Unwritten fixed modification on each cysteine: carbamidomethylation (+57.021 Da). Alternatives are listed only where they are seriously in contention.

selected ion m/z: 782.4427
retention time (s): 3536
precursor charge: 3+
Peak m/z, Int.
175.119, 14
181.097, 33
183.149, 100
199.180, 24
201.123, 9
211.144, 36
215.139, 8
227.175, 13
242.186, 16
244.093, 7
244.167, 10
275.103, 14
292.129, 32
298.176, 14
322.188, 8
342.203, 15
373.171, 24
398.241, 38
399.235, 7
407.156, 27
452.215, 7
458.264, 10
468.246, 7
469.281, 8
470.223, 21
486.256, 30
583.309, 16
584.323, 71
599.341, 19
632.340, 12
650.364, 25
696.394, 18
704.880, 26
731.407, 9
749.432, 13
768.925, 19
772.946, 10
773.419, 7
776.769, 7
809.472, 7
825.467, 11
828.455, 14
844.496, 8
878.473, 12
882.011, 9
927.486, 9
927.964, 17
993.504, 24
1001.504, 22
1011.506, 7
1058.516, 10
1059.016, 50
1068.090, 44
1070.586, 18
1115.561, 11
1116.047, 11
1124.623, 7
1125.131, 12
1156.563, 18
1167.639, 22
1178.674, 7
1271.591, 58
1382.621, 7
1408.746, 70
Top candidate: PISGDLILKPGSPPEIVYAPGPK
Est. probability: 99%
Modified residues: none; Formula: C110H177N25O31; Calculated monoisotopic mass: 2344.3042 Da; Bond coverage: 16 of 22; From protein: Ig-like domain-containing protein (PSYICH_LOCUS13317, A0A9P0D3B4); Position in protein: 3345-3367; Protein's organism: Psylliodes chrysocephalus; Precursor neutral mass: 2344.306 Da
What each peak is:
  183.149 a2+
  584.323 y11++
  1408.746 y14+
  1068.090 y21++
  398.241 y4+
  211.144 b2+
  704.880 y14++
  199.180 int LI-CO
  373.171 int ISGD
  1167.639 y11+
  470.223 b5+
  768.925 y15++
  1070.586 y10+
  696.394 b7+
  583.309 b6+
  242.186 int LK
  342.203 int DLI
  298.176 b3+
  227.175 int LI
  1125.131 y22++ M+1
  632.340 y6+
  825.467 y16++
  244.167 y2+
  731.407 y7+
  201.123 int IS
  882.011 y17++
  844.496 y8+
  469.281 y5+
  1178.674 b12+
  452.215 b5-H2O+
  809.472 b8+
  776.769 p-NH3+++
  1124.623 y22++

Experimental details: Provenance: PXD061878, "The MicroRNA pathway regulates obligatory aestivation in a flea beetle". The specimen is from Psylliodes chrysocephalus. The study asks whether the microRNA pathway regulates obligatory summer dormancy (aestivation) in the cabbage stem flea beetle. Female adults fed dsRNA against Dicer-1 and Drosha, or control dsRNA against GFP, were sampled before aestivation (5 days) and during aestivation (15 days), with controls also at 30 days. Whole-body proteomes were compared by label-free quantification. Sample details: material: whole body, adult females (pool of 4). Enzyme: trypsin. Instrument and fragmentation method: Q Exactive, HCD.